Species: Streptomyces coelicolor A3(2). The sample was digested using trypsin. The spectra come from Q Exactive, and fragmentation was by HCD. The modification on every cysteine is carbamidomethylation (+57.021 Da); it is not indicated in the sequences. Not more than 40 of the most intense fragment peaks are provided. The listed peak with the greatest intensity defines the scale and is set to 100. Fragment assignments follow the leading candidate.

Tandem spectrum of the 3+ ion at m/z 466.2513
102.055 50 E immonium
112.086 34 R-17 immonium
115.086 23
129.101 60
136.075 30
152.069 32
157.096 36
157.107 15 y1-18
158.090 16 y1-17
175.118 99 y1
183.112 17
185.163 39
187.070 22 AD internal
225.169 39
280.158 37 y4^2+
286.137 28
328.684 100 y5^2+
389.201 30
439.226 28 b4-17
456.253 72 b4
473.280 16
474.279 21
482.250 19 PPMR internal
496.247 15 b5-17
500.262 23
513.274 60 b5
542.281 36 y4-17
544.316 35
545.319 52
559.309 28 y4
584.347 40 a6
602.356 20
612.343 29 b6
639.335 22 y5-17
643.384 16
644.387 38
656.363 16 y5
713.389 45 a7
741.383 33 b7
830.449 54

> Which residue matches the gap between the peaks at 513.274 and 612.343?
The peaks are 99.069 apart, matching valine (V) with residue mass 99.068.

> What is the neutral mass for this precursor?
Computed: 1395.732 Da. Method: (m/z − 1.00728) × 3.

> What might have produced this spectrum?
RLADGVEPPMRR - confident, 99%
Likely also present: VGEVAANIR/2 at m/z 464.76, with 157.096 (b2) | 286.137 (b3) | 473.280 (y4) | 544.316 (y5) | 643.384 (y6)